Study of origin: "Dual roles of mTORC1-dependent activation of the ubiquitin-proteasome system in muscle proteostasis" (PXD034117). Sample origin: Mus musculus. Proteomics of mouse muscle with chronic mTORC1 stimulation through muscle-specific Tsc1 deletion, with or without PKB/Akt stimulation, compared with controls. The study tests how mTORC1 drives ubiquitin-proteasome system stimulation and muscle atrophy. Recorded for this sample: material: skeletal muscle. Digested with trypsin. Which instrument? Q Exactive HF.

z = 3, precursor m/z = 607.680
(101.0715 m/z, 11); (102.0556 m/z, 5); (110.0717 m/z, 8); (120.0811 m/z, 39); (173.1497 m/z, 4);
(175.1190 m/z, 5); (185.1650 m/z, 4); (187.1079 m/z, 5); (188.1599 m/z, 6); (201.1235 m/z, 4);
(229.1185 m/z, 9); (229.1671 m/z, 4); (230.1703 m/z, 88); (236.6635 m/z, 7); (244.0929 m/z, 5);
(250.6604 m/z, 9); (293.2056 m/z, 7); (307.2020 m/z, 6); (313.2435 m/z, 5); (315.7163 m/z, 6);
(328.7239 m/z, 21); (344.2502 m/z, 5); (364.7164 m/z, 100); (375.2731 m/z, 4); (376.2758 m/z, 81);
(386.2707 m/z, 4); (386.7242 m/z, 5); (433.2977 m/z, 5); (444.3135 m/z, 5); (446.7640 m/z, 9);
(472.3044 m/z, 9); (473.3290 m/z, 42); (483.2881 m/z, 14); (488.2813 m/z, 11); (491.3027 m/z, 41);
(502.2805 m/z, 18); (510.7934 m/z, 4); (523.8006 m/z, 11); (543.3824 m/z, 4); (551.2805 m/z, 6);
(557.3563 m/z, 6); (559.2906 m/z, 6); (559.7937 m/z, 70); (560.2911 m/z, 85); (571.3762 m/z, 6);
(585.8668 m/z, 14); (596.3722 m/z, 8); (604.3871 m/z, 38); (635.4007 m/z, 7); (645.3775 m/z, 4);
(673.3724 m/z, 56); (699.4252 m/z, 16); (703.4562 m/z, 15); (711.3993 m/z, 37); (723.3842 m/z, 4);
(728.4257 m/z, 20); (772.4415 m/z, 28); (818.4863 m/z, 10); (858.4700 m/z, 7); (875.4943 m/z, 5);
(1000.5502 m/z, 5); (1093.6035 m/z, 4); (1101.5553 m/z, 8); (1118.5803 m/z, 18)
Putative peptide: [TMT6plex]-RNLDFQDVLDK[TMT6plex] - 0.99
Modifications: a TMT 6/10/11-plex tag on the N-terminus and a TMT 6/10/11-plex tag on K11; Formula: C75[13C]8H135N19[15N]2O24; Calculated monoisotopic mass: 1820.0198 Da; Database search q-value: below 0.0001; Protein: RNA-splicing ligase RtcB homolog (Rtcb, Q99LF4); Position in protein: 441-451; Taxon: Mus musculus
Ion assignments: 376.2758 is y1, 491.3027 is y2, 604.3871 is y3, 703.4562 is y4, 818.4863 is y5, 1093.6035 is y7, 386.2707 is b1, 250.6604 is b2²⁺, 307.2020 is b3²⁺, 728.4257 is b4, 364.7164 is b4²⁺, 875.4943 is b5, 502.2805 is b6²⁺, 1118.5803 is b7, 559.7937 is b7²⁺, 723.3842 is b10²⁺, 483.2881 is b2-NH3, 596.3722 is b3-NH3, 711.3993 is b4-NH3, 858.4700 is b5-NH3, 1101.5553 is b7-NH3, 551.2805 is b7-NH3²⁺, 201.1235 is internal LD-CO, 229.1185 is internal LD, 244.0929 is internal QD, 101.0715 is imm(Q), 120.0811 is imm(F), 230.1703 is cleaved tag, 560.2911 is b7²⁺+i